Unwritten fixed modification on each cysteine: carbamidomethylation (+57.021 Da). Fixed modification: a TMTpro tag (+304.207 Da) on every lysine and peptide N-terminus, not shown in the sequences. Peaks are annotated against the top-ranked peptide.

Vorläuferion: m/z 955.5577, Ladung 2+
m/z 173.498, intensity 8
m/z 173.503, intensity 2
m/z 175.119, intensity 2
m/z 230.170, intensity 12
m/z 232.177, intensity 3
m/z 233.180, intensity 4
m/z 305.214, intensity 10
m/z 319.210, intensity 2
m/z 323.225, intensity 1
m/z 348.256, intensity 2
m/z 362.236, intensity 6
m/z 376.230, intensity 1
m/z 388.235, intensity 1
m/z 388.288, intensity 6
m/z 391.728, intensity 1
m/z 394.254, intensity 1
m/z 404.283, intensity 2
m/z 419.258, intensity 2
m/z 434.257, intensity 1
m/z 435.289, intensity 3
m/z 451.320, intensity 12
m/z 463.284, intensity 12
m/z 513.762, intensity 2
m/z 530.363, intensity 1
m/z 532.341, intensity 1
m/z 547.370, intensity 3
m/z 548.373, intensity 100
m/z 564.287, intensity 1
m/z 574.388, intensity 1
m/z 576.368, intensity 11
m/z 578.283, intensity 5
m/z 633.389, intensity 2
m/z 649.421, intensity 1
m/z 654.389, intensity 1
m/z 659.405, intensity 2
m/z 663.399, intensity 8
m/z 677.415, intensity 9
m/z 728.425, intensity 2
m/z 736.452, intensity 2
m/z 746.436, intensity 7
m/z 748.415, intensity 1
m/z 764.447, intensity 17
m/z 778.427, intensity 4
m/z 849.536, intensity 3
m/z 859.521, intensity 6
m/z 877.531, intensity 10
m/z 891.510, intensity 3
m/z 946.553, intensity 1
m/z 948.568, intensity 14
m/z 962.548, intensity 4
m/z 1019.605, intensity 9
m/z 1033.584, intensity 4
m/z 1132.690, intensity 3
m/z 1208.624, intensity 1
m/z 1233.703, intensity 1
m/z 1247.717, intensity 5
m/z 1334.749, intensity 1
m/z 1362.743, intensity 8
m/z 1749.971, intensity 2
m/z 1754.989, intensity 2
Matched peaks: y1 (451.32) | y2 (548.37) | y3 (663.40) | y4 (778.43) | y5 (891.51) | y6 (962.55) | y7 (1033.58) | y9 (1233.70) | y10 (1334.75) | b1 (362.24) | b2 (463.28) | b3 (576.37) | b4 (677.42) | b5 (764.45) | b6 (877.53) | b7 (948.57) | b8 (1019.61) | b9 (1132.69) | b10 (1247.72) | b11 (1362.74) | y2-H2O (530.36) | b4-H2O (659.41) | b5-H2O (746.44) | b6-H2O (859.52) | a2 (435.29) | a4 (649.42) | a5 (736.45) | a6 (849.54) | parent-H2O 2+ (946.55) | whole tag (305.21)
Peptide: GTITSIAALDDPK 99%
Mods: only the fixed ones
Monoisotopic mass: 1909.1017 Da
Precursor mass error: -0.5 ppm
Explained intensity: 78%
Bond coverage: 12 of 12
Residues whose order the peaks leave open: none

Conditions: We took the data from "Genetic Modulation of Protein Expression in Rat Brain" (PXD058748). Sample: Rattus norvegicus. The sample: material: whole brain. Proteins were cut into peptides with trypsin. Spectra were acquired by HCD fragmentation; the instrument was Orbitrap Fusion.